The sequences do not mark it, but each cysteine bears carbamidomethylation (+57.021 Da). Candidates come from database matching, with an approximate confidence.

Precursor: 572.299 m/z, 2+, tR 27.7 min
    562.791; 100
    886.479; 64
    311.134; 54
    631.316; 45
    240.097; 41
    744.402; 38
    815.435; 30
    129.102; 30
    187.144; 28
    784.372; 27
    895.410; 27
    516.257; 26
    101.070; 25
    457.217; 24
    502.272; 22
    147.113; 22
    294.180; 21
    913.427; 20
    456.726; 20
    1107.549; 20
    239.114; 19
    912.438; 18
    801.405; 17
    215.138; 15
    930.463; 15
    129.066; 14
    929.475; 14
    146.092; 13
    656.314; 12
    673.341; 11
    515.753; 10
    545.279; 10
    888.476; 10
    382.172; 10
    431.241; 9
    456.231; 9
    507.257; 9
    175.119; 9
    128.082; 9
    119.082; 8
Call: LTQQQNHFK
Estimated confidence: secure, 99%
Other candidates: none found
Formula: C50H78N16O15
Calculated mass: 1142.5833 Da
Backbone bonds with an ion: 8 of 8
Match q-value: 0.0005
Source protein: Male fertility factor kl5 (kl-5, Q5LJN5)
Protein positions: 3677-3685
Measured neutral mass: 1142.583 Da
Residues the ladder does not order: none
Fragment assignments: 101.070 -> Imm-Q | 129.102 -> y1-18 | 147.113 -> y1 | 187.144 -> a2 | 215.138 -> b2 | 294.180 -> y2 | 431.241 -> y3 | 456.726 -> y7-17(2+) | 515.753 -> y8(2+) | 545.279 -> y4 | 656.314 -> y5-17 | 673.341 -> y5 | 784.372 -> y6-17 | 801.405 -> y6 | 912.438 -> y7-17 | 929.475 -> y7

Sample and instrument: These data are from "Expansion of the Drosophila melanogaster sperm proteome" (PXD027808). Species sampled: Drosophila melanogaster. Conditions of this sample: strain: w1118; material: sperm from seminal vesicles; time: 7 days old; medium: cornmeal medium. Proteins were cut into peptides with trypsin. MS instrument: Q Exactive.